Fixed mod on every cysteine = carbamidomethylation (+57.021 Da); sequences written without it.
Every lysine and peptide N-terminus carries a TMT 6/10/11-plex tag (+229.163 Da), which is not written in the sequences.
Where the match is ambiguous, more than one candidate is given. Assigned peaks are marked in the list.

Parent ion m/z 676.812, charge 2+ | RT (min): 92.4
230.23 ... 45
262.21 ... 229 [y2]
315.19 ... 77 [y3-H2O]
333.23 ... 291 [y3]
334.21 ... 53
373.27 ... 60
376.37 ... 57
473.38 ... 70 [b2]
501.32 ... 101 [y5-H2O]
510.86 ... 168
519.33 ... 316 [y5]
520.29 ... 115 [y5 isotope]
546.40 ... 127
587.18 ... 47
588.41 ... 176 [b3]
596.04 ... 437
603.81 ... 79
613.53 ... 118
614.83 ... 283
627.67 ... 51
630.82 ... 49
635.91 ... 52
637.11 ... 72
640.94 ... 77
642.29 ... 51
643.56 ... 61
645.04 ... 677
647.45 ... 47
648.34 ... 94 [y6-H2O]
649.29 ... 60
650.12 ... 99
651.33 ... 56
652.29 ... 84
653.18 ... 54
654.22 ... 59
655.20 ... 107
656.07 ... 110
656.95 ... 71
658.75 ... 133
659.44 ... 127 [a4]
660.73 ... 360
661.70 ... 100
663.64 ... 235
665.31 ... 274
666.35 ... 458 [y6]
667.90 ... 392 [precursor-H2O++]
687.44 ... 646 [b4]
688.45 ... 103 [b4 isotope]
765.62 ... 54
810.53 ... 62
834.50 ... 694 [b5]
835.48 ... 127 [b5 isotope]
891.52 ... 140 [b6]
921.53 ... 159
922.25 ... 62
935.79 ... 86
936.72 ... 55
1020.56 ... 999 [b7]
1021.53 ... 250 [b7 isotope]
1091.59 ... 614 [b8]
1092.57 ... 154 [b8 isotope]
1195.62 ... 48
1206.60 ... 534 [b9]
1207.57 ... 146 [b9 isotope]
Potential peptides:
- Q[Deamidated]NDVFGEADQ: about even
- QN[Deamidated]DVFGEADQ: about even
Localization is not certain.
From protein: Rab GDP dissociation inhibitor alpha (Gdi1, P50396)
Protein positions: 438-447
Protein's organism: Mus musculus

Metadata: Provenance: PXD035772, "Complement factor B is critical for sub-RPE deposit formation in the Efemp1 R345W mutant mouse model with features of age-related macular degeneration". Source organism: Mus musculus. For digestion, trypsin was used. The spectra come from Orbitrap Fusion Lumos, and fragmentation was by CID. Fragment tolerance: 0.5 m/z.